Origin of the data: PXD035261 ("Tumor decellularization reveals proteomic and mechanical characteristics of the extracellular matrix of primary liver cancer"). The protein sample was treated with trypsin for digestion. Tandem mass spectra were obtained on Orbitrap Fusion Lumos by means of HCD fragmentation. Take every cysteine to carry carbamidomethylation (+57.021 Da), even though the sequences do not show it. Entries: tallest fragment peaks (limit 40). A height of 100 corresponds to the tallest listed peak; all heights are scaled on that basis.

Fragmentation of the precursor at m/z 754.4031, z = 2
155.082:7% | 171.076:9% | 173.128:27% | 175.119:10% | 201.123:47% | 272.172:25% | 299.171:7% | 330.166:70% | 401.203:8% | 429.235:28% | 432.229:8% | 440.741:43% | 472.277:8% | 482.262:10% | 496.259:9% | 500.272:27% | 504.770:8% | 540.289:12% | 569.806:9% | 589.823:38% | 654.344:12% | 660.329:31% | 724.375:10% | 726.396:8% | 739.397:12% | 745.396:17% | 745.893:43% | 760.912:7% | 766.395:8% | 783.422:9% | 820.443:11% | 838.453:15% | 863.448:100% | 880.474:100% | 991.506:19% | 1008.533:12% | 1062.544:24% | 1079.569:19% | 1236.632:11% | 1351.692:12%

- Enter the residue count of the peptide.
  Its length is 14 residues.

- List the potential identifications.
  - SLEVAQPGPSNRPR [confident, 99%]

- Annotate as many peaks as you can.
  {"y1": 175.119, "y2": 272.172, "y6": 726.396, "y7": 783.422, "y8": 880.474, "y8^2": 440.741, "y9": 1008.533, "y9^2": 504.770, "y10": 1079.569, "y10^2": 540.289, "y11^2": 589.823, "y12^2": 654.344, "b2": 201.123, "b3": 330.166, "b4": 429.235, "b5": 500.272, "b12": 1236.632, "y7-NH3": 766.395, "y8-NH3": 863.448, "y8-NH3^2": 432.229, "y9-NH3": 991.506, "y9-NH3^2": 496.259, "y10-NH3": 1062.544, "b5-H2O": 482.262, "a2": 173.128, "a5": 472.277, "p-H2O^2": 745.396, "p-NH3^2": 745.893, "PG internal": 155.082, "VAQ internal": 299.171}

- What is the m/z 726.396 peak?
  m/z 726.396: y6, the last 6 residues (PSNRPR), charge 1+.